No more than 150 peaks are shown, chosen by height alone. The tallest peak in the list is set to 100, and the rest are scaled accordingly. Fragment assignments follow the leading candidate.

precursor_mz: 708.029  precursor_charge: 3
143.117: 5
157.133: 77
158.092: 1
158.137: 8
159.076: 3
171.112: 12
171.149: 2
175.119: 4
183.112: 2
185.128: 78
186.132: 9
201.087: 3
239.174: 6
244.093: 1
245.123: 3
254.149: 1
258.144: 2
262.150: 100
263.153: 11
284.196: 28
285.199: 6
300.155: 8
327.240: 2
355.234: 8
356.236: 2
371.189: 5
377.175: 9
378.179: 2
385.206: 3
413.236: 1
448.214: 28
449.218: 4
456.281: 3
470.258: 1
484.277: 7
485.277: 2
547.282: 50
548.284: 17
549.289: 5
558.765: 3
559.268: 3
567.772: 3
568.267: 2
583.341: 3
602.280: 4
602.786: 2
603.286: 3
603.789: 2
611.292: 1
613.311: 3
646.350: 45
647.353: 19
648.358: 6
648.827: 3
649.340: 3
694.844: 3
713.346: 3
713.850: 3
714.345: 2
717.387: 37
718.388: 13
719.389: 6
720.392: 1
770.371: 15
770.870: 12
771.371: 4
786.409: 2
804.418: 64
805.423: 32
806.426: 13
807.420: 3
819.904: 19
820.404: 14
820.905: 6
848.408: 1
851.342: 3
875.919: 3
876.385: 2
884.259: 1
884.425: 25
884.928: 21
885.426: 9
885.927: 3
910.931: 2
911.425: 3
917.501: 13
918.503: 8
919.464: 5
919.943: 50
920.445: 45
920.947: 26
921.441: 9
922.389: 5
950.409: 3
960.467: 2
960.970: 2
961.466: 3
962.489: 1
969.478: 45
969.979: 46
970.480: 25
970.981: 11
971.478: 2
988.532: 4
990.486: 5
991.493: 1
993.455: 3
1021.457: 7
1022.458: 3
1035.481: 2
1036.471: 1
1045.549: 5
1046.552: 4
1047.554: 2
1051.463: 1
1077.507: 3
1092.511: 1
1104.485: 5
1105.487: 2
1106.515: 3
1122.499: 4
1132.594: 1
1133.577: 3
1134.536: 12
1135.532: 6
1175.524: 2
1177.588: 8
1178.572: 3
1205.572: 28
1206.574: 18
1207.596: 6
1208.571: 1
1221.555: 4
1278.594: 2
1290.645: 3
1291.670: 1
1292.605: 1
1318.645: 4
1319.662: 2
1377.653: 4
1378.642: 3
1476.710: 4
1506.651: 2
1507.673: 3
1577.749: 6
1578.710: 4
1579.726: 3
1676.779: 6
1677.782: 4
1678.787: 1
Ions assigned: [(175.119, "y1 +R"), (262.150, "y2 +S"), (377.175, "y3 +D"), (448.214, "y4 +A"), (547.282, "y5 +V"), (646.350, "y6 +V"), (717.387, "y7 +A"), (804.418, "y8 +S"), (917.501, "y9 +L"), (988.532, "y10 +A"), (1132.594, "y12 +SG"), (713.346, "y15 2+ +E[Cation:Na]AA"), (770.371, "y16 2+ +N"), (819.904, "y17 2+ +V"), (884.425, "y18 2+ +E"), (919.943, "y19 2+ +A"), (969.478, "y20 2+ +V"), (185.128, "b2 +AI"), (284.196, "b3 +V"), (355.234, "b4 +A"), (484.277, "b5 +E"), (583.341, "b6 +V"), (848.408, "b8 +NE[Cation:Na]"), (990.486, "b10 +AA"), (1077.507, "b11 +S"), (1134.536, "b12 +G"), (1205.572, "b13 +A"), (1318.645, "b14 +L"), (158.092, "y1-NH3"), (245.123, "y2-NH3"), (786.409, "y8-H2O"), (875.919, "y18-NH3 2+"), (910.931, "y19-H2O 2+"), (911.425, "y19-NH3 2+"), (960.467, "y20-H2O 2+"), (157.133, "a2"), (327.240, "a4"), (456.281, "a5"), (962.489, "a10"), (143.117, "VA-CO internal"), (159.076, "AS internal"), (171.112, "VA internal"), (201.087, "AE internal"), (258.144, "SAV internal"), (300.155, "VAE internal"), (385.206, "VVAD internal"), (413.236, "IVAE internal"), (158.137, "a2 isotope"), (186.132, "b2 isotope"), (263.153, "y2 isotope"), (285.199, "b3 isotope"), (356.236, "b4 isotope"), (378.179, "y3 isotope"), (449.218, "y4 isotope"), (485.277, "b5 isotope"), (548.284, "y5 isotope"), (549.289, "y5 2nd isotope"), (647.353, "y6 isotope"), (648.358, "y6 2nd isotope"), (713.850, "y15 2+ isotope"), (714.345, "y15 2+ 2nd isotope"), (718.388, "y7 isotope"), (719.389, "y7 2nd isotope"), (720.392, "y7 3rd isotope"), (770.870, "y16 2+ isotope"), (771.371, "y16 2+ 2nd isotope"), (805.423, "y8 isotope"), (806.426, "y8 2nd isotope"), (820.404, "y17 2+ isotope"), (820.905, "y17 2+ 2nd isotope"), (884.928, "y18 2+ isotope"), (885.426, "y18 2+ 2nd isotope"), (885.927, "y18 2+ 3rd isotope"), (918.503, "y9 isotope"), (920.445, "y19 2+ isotope"), (920.947, "y19 2+ 2nd isotope"), (921.441, "y19 2+ 3rd isotope"), (960.970, "y20-H2O 2+ isotope"), (961.466, "y20-H2O 2+ 2nd isotope"), (969.979, "y20 2+ isotope"), (970.480, "y20 2+ 2nd isotope"), (970.981, "y20 2+ 3rd isotope"), (991.493, "b10 isotope"), (1135.532, "b12 isotope"), (1206.574, "b13 isotope")]
Candidate: AIVAEVNEAASGALSAVVADSR with a sodium ion in place of a proton (+21.982 Da); the site is not settled
How sure: 90%
Taxon: Vibrio cholerae
Neutral mass: 2121.065 Da

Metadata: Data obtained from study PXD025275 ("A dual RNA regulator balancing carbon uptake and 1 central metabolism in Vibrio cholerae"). The specimen is from Vibrio cholerae O1 biovar El Tor str. N16961. Experimental condition: material: cell lysate immunoprecipitate; genotype: wild type with SPA-tagged vcdP over-expression plasmid; treatment: anti-FLAG pull-down; medium: LB; time: mid-log phase. The digestion used trypsin. How were the spectra acquired? On Q Exactive Plus, using HCD.